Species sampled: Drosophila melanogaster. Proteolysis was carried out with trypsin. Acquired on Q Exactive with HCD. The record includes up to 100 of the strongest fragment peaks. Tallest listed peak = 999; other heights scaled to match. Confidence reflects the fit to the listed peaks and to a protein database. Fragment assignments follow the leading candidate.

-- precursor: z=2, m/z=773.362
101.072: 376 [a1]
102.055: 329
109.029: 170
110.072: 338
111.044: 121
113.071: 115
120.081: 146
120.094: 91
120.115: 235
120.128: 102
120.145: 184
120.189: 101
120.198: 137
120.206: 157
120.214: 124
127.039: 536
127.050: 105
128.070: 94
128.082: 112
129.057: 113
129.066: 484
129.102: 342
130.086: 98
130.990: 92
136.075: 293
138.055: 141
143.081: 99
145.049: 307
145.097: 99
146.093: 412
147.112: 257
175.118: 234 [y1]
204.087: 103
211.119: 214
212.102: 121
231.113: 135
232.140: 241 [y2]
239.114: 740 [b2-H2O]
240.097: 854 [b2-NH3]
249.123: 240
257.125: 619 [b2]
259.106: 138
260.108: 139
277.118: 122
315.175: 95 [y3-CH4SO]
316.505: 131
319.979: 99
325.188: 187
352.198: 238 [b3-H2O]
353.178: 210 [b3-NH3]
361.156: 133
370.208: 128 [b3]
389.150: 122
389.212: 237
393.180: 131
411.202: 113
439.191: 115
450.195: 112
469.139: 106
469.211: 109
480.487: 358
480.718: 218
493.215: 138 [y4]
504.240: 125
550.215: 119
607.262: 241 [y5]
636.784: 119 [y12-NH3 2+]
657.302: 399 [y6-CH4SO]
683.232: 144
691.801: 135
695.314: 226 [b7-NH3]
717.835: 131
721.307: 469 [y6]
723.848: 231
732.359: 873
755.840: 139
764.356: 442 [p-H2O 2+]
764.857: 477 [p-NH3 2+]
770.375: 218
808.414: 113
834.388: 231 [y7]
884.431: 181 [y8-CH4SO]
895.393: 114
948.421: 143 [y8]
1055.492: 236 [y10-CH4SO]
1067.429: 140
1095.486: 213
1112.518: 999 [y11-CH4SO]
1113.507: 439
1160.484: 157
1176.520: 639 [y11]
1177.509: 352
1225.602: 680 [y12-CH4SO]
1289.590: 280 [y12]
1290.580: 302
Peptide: QQIGGNNLNNNM[+15.9949]GR (confident)
Share of listed intensity explained: 42%
Cleavages seen: 9 of 13
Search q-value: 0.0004
Protein match: Rasputin (rin, Q9NH72)
Neutral mass: 1544.709 Da